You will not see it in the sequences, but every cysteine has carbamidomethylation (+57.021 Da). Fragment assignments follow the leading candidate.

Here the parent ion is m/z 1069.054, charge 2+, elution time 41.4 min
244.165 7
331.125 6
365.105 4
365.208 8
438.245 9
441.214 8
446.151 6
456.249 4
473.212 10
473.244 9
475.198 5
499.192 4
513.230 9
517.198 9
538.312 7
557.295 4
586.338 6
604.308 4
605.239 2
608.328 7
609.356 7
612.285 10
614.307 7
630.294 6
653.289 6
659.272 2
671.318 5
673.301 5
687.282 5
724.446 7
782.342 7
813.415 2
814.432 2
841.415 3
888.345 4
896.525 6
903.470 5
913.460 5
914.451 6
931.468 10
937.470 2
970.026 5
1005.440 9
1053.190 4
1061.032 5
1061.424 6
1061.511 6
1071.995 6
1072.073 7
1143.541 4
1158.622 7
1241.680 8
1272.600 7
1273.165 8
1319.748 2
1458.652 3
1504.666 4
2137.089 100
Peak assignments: 244.165 = y2 +PK | 438.245 = y4 +GH | 1319.748 = y12 | 331.125 = b4 | 517.198 = b5 +W | 630.294 = b6 +I | 931.468 = b9 +STI | 499.192 = b5-H2O | 612.285 = b6-H2O | 2137.089 = parent
Possible sequences:
- SGGEWISTIEIENIAVGHPK (90%)
Modified residues: none | Chemical formula: C95H149N25O31 | Calculated monoisotopic mass: 2136.0851 Da | Share of listed intensity explained: 38% | Bond coverage: 7 of 19 | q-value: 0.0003 | Source protein: 3-methylmercaptopropionyl-CoA ligase (CCNA_00970, A0A0H3C895) | Position in protein: 448-467

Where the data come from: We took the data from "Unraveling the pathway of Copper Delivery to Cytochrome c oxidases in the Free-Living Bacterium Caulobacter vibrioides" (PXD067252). The specimen is from Caulobacter vibrioides NA1000. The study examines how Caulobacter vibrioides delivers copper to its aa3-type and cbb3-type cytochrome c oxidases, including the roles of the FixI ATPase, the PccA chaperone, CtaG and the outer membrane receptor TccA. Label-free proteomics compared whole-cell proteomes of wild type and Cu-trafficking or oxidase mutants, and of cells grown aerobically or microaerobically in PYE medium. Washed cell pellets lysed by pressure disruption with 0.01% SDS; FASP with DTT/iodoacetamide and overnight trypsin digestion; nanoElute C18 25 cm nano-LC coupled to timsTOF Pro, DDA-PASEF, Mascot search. Sample details: strain: NA1000; material: whole cells. Protease for the digest: trypsin. MS/MS acquired on timsTOF Pro.